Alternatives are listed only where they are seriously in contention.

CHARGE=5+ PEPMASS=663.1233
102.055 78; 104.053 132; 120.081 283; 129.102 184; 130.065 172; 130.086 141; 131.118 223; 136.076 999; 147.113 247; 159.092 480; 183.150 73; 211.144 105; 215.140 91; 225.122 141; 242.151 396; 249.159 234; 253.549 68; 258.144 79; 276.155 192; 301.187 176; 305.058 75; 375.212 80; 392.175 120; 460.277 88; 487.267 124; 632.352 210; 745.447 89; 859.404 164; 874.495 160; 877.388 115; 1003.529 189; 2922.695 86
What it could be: {"QRFEAMNWEVLYVEDGNNIEELTAAIEK": "probable, 90%"}
Elemental formula: C146H223N37O49S
Monoisotopic mass: 3310.5816 Da
Error: -0.4 ppm
Cleavages seen: 8 of 27
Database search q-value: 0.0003
Source protein: Transketolase (tkt, P45694)
Taxon: Bacillus subtilis
Precursor neutral mass: 3310.580 Da
Fragment annotation:
102.055 78 <imm. E>; 104.053 132 <imm. M>; 120.081 283 <imm. F>; 129.102 184 <y1-H2O>; 130.065 172 <unknown>; 130.086 141 <y1-NH3>; 131.118 223 <unknown>; 136.076 999 <imm. Y>; 147.113 247 <y1>; 159.092 480 <imm. W>; 183.150 73 <unknown>; 211.144 105 <unknown>; 215.140 91 <internal-LT>; 225.122 141 <unknown>; 242.151 396 <unknown>; 249.159 234 <unknown>; 253.549 68 <unknown>; 258.144 79 <y2-H2O>; 276.155 192 <y2>; 301.187 176 <unknown>; 305.058 75 <unknown>; 375.212 80 <unknown>; 392.175 120 <unknown>; 460.277 88 <y4>; 487.267 124 <unknown>; 632.352 210 <y6>; 745.447 89 <y7>; 859.404 164 <unknown>; 874.495 160 <y8>; 877.388 115 <b7>; 1003.529 189 <y9>; 2922.695 86 <unknown>

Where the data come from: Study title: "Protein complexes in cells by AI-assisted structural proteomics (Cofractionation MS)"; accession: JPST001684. The sample was taken from Bacillus subtilis subsp. subtilis str. 168. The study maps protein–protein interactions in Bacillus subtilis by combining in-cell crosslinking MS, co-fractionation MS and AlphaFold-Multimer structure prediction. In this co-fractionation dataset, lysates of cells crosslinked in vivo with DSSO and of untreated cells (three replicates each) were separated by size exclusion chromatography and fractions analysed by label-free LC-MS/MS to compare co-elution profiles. Proteins were cut into peptides with trypsin. What were the spectra measured on? Q Exactive.